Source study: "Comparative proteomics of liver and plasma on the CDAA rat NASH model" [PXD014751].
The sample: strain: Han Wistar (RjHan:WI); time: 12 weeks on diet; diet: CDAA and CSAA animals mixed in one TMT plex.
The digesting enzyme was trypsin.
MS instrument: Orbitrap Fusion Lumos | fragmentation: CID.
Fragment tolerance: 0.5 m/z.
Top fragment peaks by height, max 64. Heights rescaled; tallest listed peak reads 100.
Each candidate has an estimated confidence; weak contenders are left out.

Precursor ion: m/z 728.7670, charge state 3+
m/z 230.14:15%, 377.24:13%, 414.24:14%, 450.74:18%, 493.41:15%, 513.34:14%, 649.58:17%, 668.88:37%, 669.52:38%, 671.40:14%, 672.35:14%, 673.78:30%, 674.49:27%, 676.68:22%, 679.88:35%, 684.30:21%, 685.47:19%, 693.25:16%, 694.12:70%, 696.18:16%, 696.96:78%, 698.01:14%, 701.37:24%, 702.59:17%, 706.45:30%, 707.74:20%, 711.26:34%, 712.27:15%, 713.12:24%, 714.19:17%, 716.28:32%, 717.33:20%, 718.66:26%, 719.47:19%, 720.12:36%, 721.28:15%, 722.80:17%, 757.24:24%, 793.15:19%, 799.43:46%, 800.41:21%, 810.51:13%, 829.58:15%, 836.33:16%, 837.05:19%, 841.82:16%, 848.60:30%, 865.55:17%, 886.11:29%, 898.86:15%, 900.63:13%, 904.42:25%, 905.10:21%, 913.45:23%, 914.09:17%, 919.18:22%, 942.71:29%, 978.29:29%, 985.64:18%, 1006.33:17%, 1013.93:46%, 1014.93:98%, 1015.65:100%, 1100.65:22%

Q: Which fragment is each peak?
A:
- y4, 716.28
- y5, 829.58
- y6, 900.63
- y8, 1100.65
- y12^2, 793.15
- y13^2, 836.33
- y14^2, 886.11
- y15^2, 942.71
- b2, 414.24
- b3, 513.34
- b5, 671.40
- b6, 799.43
- b7, 985.64
- b13^2, 913.45
- b11-H2O^2, 669.52
- p-H2O^3, 722.80
- b6+i, 800.41

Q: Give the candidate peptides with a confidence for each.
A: (tmt)-ALVSAQWVAEALK(tmt)SPR
Assignment confidence: 99%
Alternative assignments: nothing close